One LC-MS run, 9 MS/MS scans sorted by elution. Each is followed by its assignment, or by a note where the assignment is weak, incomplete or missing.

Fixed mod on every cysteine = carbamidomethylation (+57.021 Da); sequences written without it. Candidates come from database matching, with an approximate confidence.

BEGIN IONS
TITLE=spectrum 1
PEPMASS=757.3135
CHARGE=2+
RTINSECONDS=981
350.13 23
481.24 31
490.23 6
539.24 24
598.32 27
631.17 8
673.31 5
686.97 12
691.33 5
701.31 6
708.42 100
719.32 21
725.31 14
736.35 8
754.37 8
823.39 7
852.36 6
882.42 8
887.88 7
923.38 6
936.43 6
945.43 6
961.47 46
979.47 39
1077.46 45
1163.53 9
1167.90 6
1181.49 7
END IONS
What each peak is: 598.32 y(5)+, 852.36 y(7)+ +SS[+79.9663], 923.38 y(8)+ +A, 1077.46 y(10)+ +PG, 539.24 y(10)++, 350.13 b(3)+ +YAD, 754.37 y(7)-H3PO4+, 882.42 y(9)-H3PO4+, 979.47 y(10)-H3PO4+
Likeliest peptide: YADSPGASS[+79.9663]PEQPK 70% / YADSPGAS[+79.9663]SPEQPK 20%

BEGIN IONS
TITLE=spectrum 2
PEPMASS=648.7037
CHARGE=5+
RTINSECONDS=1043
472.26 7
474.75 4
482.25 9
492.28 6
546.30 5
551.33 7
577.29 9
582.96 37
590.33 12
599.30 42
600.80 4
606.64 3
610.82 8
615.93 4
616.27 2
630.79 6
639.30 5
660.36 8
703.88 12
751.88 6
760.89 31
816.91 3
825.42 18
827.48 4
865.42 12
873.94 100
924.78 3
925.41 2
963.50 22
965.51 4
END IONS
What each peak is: 963.50 y(8)+, 482.25 y(8)++, 546.30 y(9)++ +K, 610.82 y(10)++ +E, 660.36 y(11)++ +V, 703.88 y(12)++ +S, 760.89 y(13)++ +N, 825.42 y(14)++ +E, 873.94 y(15)++ +P, 582.96 y(15)+++, 606.64 y(16)+++ +A, 751.88 y(13)-H2O++, 816.91 y(14)-NH3++, 865.42 y(15)-NH3++
Likeliest peptide: SNVVS[+79.9663]PTKNEDNGAPENSVEKPHEKPEAR 55% / S[+79.9663]NVVSPTKNEDNGAPENSVEKPHEKPEAR 30% / another sequence or form 15%

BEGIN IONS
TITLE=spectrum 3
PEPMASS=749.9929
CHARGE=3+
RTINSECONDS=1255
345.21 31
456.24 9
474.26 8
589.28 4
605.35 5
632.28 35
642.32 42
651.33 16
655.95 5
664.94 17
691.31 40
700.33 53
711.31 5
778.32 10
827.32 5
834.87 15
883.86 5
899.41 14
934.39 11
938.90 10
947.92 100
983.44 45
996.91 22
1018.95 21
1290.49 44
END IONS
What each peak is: 345.21 y(3)+ +PTK, 474.26 y(4)+ +E, 589.28 y(5)+ +D, 934.39 y(8)+ +SEE, 827.32 y(14)++, 883.86 y(15)++ +L, 996.91 y(17)++ +PE, 664.94 y(17)+++, 700.33 y(6)-H2O+, 1290.49 y(12)-H3PO4+, 778.32 y(14)-H3PO4++, 834.87 y(15)-H3PO4++, 899.41 y(16)-H3PO4++, 947.92 y(17)-H3PO4++, 983.44 y(18)-H3PO4++, 1018.95 y(19)-H3PO4++
Likeliest peptide: IAAPELHKGDS[+79.9663]DSEEDEPTK 80% / IAAPELHKGDSDS[+79.9663]EEDEPTK 15%

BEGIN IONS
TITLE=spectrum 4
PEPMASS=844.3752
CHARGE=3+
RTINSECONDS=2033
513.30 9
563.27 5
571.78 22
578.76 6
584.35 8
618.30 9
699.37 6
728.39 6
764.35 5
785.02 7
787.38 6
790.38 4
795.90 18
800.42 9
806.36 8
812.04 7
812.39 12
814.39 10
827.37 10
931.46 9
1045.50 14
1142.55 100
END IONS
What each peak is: 513.30 y(5)+, 584.35 y(6)+ +A, 699.37 y(7)+ +D, 800.42 y(8)+ +T, 931.46 y(9)+ +M, 1045.50 y(10)+ +N, 1142.55 y(11)+ +P, 571.78 y(11)++, 563.27 y(11)-NH3++
Likeliest peptide: VSKS[+79.9663]PS[+79.9663]PASTSTVPNMTDAPTAPK 25% / VSKS[+79.9663]PSPASTS[+79.9663]TVPNMTDAPTAPK 5% / VSKSPS[+79.9663]PASTS[+79.9663]TVPNMTDAPTAPK 5% / VSKS[+79.9663]PSPAS[+79.9663]TSTVPNMTDAPTAPK 5% / another sequence or form 60%

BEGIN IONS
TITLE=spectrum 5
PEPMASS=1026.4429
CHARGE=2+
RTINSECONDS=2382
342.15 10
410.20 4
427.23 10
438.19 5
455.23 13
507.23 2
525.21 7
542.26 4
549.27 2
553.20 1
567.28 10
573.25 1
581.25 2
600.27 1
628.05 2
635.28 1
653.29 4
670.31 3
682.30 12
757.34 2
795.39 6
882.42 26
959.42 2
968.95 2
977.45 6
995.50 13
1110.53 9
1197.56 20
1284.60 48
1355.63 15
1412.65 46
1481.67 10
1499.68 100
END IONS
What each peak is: 567.28 y(4)+, 682.30 y(5)+ +D, 795.39 y(6)+ +L, 882.42 y(7)+ +S, 995.50 y(8)+ +I, 1110.53 y(9)+ +D, 1197.56 y(10)+ +S, 1284.60 y(11)+ +S, 1355.63 y(12)+ +A, 1412.65 y(13)+ +G, 1499.68 y(14)+ +S, 553.20 b(5)+, 549.27 y(4)-H2O+, 1481.67 y(14)-H2O+, 542.26 b(6)-H3PO4+, 670.31 b(8)-H3PO4+, 757.34 b(9)-H3PO4+, 977.45 parent-H3PO4++
Likeliest peptide: TGS[+79.9663]NISGASSDISLDEQYK 70% / T[+79.9663]GSNISGASSDISLDEQYK 25%

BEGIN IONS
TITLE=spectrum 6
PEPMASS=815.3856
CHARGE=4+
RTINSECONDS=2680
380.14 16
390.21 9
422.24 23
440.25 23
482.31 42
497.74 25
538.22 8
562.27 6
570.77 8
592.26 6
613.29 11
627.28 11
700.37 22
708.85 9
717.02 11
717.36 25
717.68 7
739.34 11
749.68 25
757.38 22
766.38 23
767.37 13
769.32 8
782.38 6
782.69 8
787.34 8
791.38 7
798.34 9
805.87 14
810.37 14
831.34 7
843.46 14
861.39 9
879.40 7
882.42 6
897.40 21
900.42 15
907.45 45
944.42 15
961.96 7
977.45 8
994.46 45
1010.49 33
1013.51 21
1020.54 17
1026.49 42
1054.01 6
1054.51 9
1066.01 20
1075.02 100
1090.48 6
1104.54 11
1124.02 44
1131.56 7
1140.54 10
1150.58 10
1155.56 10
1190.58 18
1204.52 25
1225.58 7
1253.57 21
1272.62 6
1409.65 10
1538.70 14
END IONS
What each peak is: 482.31 y(4)+, 757.38 y(6)+ +CD, 1272.62 y(11)+, 1409.65 y(12)+ +H, 961.96 y(17)++, 1010.49 y(18)++ +P, 1054.01 y(19)++ +S, 1104.54 y(20)++ +T, 1140.54 y(10)-H2O+, 570.77 y(10)-H2O++, 1253.57 y(23)-NH3++, 1054.51 b(10)-H3PO4+
Likeliest peptide: S[+79.9663]PVKPM[+15.9949]DSITSPSIAELHNSVTNCDPPLR 75% / SPVKPM[+15.9949]DS[+79.9663]ITSPSIAELHNSVTNCDPPLR 10%

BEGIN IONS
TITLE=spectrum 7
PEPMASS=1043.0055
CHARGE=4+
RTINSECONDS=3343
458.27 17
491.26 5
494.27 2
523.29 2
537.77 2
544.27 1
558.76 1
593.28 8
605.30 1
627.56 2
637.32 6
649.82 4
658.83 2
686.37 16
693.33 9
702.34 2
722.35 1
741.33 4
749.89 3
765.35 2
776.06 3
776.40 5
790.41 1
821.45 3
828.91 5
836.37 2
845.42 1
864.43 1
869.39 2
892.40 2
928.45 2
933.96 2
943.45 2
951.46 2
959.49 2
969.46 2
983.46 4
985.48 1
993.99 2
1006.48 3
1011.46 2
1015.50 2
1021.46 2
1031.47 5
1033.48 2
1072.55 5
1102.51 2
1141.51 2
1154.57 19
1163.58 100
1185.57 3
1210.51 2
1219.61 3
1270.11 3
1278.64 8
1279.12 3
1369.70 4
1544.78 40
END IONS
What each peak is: 523.29 y(4)+, 637.32 y(5)+ +N, 821.45 y(7)+ +AI, 1072.55 y(9)+ +NH, 1219.61 y(10)+ +F, 1544.78 y(13)+ +PVE, 1163.58 y(20)++, 776.06 y(20)+++, 836.37 b(15)++, 1006.48 y(17)-NH3++, 1154.57 y(20)-H2O++, 1369.70 y(25)-NH3++, 491.26 b(5)-H3PO4+, 1102.51 b(10)-H3PO4+, 658.83 b(12)-H3PO4++, 702.34 b(13)-H3PO4++, 776.40 y(20)+++ M+1
Likeliest peptide: S[+79.9663]PPVQPHT[+79.9663]PVTISLGTAPSLQNNQPVEFNHAINYVNK 70% / S[+79.9663]PPVQPHTPVT[+79.9663]ISLGTAPSLQNNQPVEFNHAINYVNK 5% / S[+79.9663]PPVQPHTPVTIS[+79.9663]LGTAPSLQNNQPVEFNHAINYVNK 5% / another sequence or form 20%

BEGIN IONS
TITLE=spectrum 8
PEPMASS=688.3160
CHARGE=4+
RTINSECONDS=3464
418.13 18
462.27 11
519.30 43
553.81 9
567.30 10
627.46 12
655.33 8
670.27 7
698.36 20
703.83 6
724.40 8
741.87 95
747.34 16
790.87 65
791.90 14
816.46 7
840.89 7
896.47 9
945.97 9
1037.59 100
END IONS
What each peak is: 462.27 y(4)+, 1037.59 y(9)+, 519.30 y(9)++, 703.83 y(12)++ +SDS[+79.9663], 747.34 y(13)++ +S, 553.81 y(10)-H3PO4++, 698.36 y(13)-H3PO4++, 741.87 y(14)-H3PO4++, 896.47 y(17)-H3PO4++
Likeliest peptide: [+42.0106]-MEDLDQSPLVSSSDS[+79.9663]PPRPQPAFK 80% / [+42.0106]-MEDLDQSPLVSSS[+79.9663]DSPPRPQPAFK 10%

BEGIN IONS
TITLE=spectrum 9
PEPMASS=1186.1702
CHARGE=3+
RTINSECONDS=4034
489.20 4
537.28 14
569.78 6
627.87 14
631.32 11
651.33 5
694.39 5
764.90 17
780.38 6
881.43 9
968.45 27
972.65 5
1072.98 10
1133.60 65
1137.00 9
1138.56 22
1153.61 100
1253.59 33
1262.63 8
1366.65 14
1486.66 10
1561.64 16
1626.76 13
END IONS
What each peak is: 537.28 y(5)+, 651.33 y(6)+ +N, 780.38 y(7)+ +E, 881.43 y(8)+ +T, 968.45 y(9)+ +S, 1138.56 y(11)+ +GL, 569.78 y(11)++, 1253.59 y(12)+ +D, 1366.65 y(13)+ +L
Likeliest peptide: LSEAACEDEDSAS[+79.9663]EGLGELFLDGLSTENPHGAR 30% / LSEAACEDEDS[+79.9663]ASEGLGELFLDGLSTENPHGAR 30% / LS[+79.9663]EAACEDEDSASEGLGELFLDGLSTENPHGAR 30%

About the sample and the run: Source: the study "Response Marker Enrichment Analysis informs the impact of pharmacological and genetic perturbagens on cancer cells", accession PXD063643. The sample analysed here came from Homo sapiens. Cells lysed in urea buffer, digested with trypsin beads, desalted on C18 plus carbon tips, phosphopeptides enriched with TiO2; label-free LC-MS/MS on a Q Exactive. Proteins were cut into peptides with trypsin. The data come from Q Exactive.